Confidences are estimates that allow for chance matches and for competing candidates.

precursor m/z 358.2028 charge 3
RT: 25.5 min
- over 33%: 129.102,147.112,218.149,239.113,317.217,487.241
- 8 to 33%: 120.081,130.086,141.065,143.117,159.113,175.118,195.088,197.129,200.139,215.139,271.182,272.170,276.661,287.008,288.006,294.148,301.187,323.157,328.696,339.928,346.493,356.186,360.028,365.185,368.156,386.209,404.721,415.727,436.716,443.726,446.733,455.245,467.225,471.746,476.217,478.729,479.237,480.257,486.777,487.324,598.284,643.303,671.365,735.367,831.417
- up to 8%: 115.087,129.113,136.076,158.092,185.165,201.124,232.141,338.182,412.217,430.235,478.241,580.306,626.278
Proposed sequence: IKDDNGLVAK, confident
PTMs: none
Formula: C46H81N13O16
Share of listed intensity explained: 35%
Residues the ladder does not order: none
Peak identities:
147.112  y1
218.149  y2
317.217  y3
159.113  y3++
487.324  y5
301.187  y6++
831.417  y8
480.257  y9++
643.303  b6
129.102  y1-H2O
130.086  y1-NH3
200.139  y2-H2O
201.124  y2-NH3
471.746  y9-NH3++
626.278  b6-NH3
Probable co-eluting peptide: VTHELQAM(ox)K, charge 3, m/z 358.19; its peaks: y2 294.148, b3 338.182, y3 365.185, b4 467.225, b5 580.306, y6 735.367

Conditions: This one is from Cricetulus griseus. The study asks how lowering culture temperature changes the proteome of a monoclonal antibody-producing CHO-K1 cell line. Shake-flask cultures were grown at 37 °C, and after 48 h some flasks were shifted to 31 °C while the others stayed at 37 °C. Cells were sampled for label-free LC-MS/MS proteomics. Sample details: strain: CHO-K1 (monoclonal antibody producing); material: cells; medium: SFM-II; treatment: temperature shift to 31 °C. The digest was prepared with trypsin. Acquisition: HCD on Orbitrap Eclipse.